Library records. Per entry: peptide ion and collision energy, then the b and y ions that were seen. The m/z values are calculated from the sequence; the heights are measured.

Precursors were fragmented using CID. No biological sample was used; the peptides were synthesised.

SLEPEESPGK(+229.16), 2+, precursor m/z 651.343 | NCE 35
201.123	1	b2
330.166	2	b3
376.276	2	y1
433.297	1	y2
486.764	100	y7^2
530.350	32	y3
551.285	10	y8^2
556.261	1	b5
607.827	1	y9^2
617.382	15	y4
685.304	7	b6
746.425	5	y5
772.336	13	b7
972.520	11	y7

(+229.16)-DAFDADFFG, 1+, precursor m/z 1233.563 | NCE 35
345.197	1	b1
416.234	3	b2
563.303	7	b3
678.330	51	b4
749.367	11	b5
864.394	100	b6
1011.462	47	b7
1158.531	39	b8

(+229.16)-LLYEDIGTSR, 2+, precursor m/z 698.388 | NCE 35
343.254	15	b1
420.220	3	y4
456.338	12	b2
533.304	98	y5
619.402	8	b3
648.331	13	y6
748.444	10	b4
777.374	4	y7
863.471	100	b5
940.437	14	y8
976.555	6	b6
1033.577	4	b7
1053.521	17	y9
1134.624	3	b8
1221.656	2	b9

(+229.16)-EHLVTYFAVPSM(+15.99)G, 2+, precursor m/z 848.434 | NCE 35
310.107	2	y3
407.159	49	y4
486.771	1	b6^2
506.228	4	y5
560.305	5	b7^2
577.265	1	y6
595.824	15	b8^2
645.358	8	b9^2
708.424	3	b4
724.333	2	y7
809.472	2	b5
810.918	2	b12^2
972.535	5	b6
1119.604	6	b7
1190.641	11	b8
1289.709	100	b9

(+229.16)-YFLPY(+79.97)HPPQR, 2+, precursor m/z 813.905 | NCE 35
303.178	2	y2
393.234	22	b1
400.230	5	y3
487.716	2	y7^2
497.283	51	y4
540.302	57	b2
544.258	2	y8^2
565.767	2	b6^2
614.294	2	b7^2
617.792	2	y9^2
634.342	11	y5
653.386	85	b3
662.820	1	b8^2
726.849	5	b9^2
750.439	13	b4
877.372	5	y6
974.424	100	y7
993.468	5	b5
1087.508	32	y8
1130.527	38	b6
1227.580	2	b7
1234.577	20	y9
1324.633	1	b8
1452.691	7	b9

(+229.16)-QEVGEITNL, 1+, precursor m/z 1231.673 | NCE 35
358.229	7	b1
460.277	4	y4
487.271	46	b2
586.340	40	b3
643.361	19	b4
745.409	21	y7
772.404	100	b5
885.488	57	b6
986.536	19	b7
1100.578	19	b8

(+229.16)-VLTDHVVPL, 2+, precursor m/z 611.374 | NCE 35
229.155	27	y2
328.223	4	y3
398.232	13	b5^2
447.766	49	b6^2
497.300	100	b7^2
545.827	3	b8^2
658.397	2	b4
795.456	3	b5
893.509	1	y8
894.525	11	b6
993.593	88	b7

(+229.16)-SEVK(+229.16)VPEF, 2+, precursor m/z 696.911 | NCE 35
317.202	4	b1
392.182	12	y3
446.245	18	b2
451.789	56	b4^2
491.250	3	y4
501.323	100	b5^2
545.313	10	b3
549.850	6	b6^2
614.371	94	b7^2
848.508	13	y5
902.571	14	b4
947.576	14	y6
1001.640	29	b5
1076.619	5	y7

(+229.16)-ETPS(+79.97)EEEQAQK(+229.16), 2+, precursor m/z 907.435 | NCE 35
359.213	28	b1
376.276	26	y1
416.740	14	y5^2
460.260	100	b2
504.334	14	y2
557.313	4	b3
575.371	25	y3
629.282	4	y8^2
677.808	4	y9^2
703.430	36	y4
724.312	4	b4
728.332	4	y10^2
832.473	35	y5
853.354	15	b5
961.515	35	y6
982.397	15	b6
1090.558	51	y7
1111.439	14	b7
1239.498	13	b8
1257.556	52	y8
1310.535	7	b9
1354.609	53	y9
1438.594	13	b10
1455.657	8	y10